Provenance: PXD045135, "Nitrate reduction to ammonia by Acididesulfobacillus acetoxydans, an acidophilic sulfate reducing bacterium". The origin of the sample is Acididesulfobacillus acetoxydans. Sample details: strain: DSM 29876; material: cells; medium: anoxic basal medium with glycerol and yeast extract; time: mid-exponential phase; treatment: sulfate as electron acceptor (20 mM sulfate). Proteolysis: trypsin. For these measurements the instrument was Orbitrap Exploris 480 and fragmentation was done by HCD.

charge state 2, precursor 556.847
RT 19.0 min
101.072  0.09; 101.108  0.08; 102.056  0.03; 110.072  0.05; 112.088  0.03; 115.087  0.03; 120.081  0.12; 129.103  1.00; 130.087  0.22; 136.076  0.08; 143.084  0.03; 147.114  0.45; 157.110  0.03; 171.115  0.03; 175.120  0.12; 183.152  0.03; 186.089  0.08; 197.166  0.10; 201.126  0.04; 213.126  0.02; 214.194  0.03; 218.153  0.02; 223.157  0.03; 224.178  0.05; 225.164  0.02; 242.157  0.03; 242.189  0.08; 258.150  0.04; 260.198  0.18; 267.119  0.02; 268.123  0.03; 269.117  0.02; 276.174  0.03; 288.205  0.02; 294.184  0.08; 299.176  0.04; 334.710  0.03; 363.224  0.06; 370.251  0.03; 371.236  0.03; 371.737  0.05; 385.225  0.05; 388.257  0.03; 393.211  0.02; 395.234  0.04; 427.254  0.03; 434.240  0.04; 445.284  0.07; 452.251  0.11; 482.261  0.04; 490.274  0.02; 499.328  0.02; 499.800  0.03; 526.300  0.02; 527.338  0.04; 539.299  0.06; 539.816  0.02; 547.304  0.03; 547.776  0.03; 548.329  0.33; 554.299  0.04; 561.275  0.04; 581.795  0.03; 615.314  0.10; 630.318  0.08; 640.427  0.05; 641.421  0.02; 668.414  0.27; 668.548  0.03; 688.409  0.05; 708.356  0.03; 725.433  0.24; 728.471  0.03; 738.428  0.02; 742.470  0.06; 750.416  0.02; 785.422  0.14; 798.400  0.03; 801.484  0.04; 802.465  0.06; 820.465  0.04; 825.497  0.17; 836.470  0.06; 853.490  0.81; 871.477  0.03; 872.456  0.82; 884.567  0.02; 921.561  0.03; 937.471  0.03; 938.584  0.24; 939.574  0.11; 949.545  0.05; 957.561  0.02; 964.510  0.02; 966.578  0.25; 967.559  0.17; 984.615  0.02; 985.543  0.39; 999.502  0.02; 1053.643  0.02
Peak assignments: 147.114 -> y1+ +K, 260.198 -> y2+ +I, 388.257 -> y3+ +Q, 445.284 -> y4+ +G, 728.471 -> y7+ +GLL, 385.225 -> b3+ +RVE, 668.414 -> b6+ +GLL, 334.710 -> b6++, 725.433 -> b7+ +G, 363.224 -> b7++, 853.490 -> b8+ +Q, 427.254 -> b8++, 966.578 -> b9+ +I, 129.103 -> y1-H2O+, 130.087 -> y1-NH3+, 371.236 -> y3-NH3+, 938.584 -> y9-H2O+, 836.470 -> b8-NH3+, 949.545 -> b9-NH3+, 825.497 -> a8+, 548.329 -> p-NH3++, 299.176 -> internal-LGQ, 101.072 -> imm. Q, 101.108 -> imm. K, 102.056 -> imm. E, 112.088 -> imm. R-NH3
Best candidate: RVEGLLGQIK, probability 0.99
Mods: none; Monoisotopic mass: 1111.6713 Da; Backbone bonds with an ion: 5 of 9; Protein: Alanine--tRNA ligase (alaS, A0A8S0WYL7); Protein's organism: Acididesulfobacillus acetoxydans; Neutral mass: 1111.679 Da
Likely co-fragmented peptide: KLSGLYGTFK/2 at m/z 557.32, with 242.189 -> b2+, 294.184 -> y2+, 395.234 -> y3+, 452.251 -> y4+, 499.328 -> b5+, 615.314 -> y5+, 785.422 -> y7+, 820.465 -> b8+, 872.456 -> y8+, 985.543 -> y9+